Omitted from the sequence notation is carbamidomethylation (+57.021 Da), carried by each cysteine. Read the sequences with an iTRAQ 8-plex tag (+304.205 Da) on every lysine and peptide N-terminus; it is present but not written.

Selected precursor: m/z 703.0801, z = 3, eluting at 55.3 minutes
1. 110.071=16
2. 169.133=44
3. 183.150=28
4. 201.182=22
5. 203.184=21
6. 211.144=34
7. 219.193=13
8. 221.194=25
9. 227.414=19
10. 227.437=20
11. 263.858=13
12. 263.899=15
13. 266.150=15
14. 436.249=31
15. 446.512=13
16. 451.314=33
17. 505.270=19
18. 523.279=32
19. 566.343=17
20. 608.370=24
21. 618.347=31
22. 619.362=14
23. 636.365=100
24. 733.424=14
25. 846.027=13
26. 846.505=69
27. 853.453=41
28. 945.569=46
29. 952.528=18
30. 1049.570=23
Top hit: MSIPIVLPVSAEDK
Confidence: confident
Modifications: only the fixed ones
Precursor mass error: -1.7 ppm
Intensity explained: 68%
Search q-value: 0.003
Observed mass: 2106.218 Da
Specificity: one end was not made by the enzyme
Order taken from the database: S10-E12
Ions assigned:
- y1, 451.314
- y2, 566.343
- y5, 853.453
- y6, 952.528
- y7, 1049.570
- b1, 436.249
- b2, 523.279
- b3, 636.365
- b4, 733.424
- b5, 846.505
- b6, 945.569
- b2-H2O, 505.270
- b3-H2O, 618.347
- a3, 608.370
- int. IP-CO, 183.150
- int. IP, 211.144

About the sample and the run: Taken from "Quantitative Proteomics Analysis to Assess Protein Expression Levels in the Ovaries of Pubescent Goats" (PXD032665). Sample from Capra hircus. Experimental condition: strain: Anhui white goat; material: ovary; itraq mix: prepubertal and pubertal ovaries. The proteins underwent trypsin digestion. The instrument used was Q Exactive HF.